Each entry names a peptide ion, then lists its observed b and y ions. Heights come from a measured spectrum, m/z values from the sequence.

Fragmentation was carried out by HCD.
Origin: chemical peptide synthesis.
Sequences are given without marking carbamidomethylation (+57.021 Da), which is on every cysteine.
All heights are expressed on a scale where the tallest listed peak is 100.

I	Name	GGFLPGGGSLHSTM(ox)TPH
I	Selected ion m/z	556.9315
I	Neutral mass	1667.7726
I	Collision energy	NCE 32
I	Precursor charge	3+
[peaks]
156.077=21 "y1"
253.130=41 "y2"
262.119=73 "b3"
354.177=4 "y3"
375.203=6 "b4"
413.679=3 "y7++"
501.213=2 "y4"
513.737=2 "y9++"
570.759=9 "y11++"
599.269=20 "y12++"
602.260=5 "y5"
647.796=100 "y13++"
689.292=13 "y6"
704.338=2 "y14++"
826.351=8 "y7"
939.435=2 "y8"
1026.467=1 "y9"
1197.532=2 "y12"
END

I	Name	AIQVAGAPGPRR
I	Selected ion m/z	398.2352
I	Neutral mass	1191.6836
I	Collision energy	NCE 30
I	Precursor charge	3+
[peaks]
175.119=20 "y1"
185.128=12 "b2"
291.677=21 "y5++"
313.187=8 "b3"
327.196=5 "y6++"
355.706=29 "y7++"
391.225=69 "y8++"
412.255=1 "b4"
440.759=58 "y9++"
485.294=2 "y4"
504.789=100 "y10++"
540.314=1 "b6"
582.347=11 "y5"
710.406=5 "y7"
781.443=8 "y8"
END

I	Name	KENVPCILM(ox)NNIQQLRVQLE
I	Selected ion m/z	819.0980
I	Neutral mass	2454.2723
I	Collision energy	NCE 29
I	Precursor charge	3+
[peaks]
148.060=56 "y1"
258.145=19 "b2"
261.145=52 "y2"
372.188=9 "b3"
389.203=5 "y3"
443.261=23 "y7++"
471.256=100 "b4"
477.758=6 "b8++"
488.271=5 "y4"
551.275=7 "b9++"
644.373=43 "y5"
665.318=23 "b11++"
677.875=6 "y11++"
721.860=24 "b12++"
728.340=21 "b6"
757.457=36 "y6"
841.424=40 "b7"
885.515=54 "y7"
954.508=29 "b8"
984.511=24 "b16++"
993.019=18 "y16++"
1013.574=84 "y8"
1034.046=14 "b17++"
1042.553=12 "y17++"
1098.075=20 "b18++"
1101.543=9 "b9"
1126.658=20 "y9"
1154.617=9 "b19++"
1354.744=8 "y11"
END

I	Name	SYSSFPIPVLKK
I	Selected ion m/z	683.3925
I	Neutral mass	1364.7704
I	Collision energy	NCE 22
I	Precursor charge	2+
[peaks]
147.113=4 "y1"
251.103=19 "b2"
275.208=5 "y2"
338.135=9 "b3"
388.292=3 "y3"
397.779=2 "y7++"
425.167=5 "b4"
471.313=2 "y8++"
514.829=5 "y9++"
558.345=40 "y10++"
572.235=11 "b5"
584.413=18 "y5"
639.876=4 "y11++"
697.497=2 "y6"
782.372=5 "b7"
794.550=100 "y7"
941.618=16 "y8"
978.493=2 "b9"
1028.650=11 "y9"
1091.577=2 "b10"
1115.682=25 "y10"
1219.672=2 "b11"
END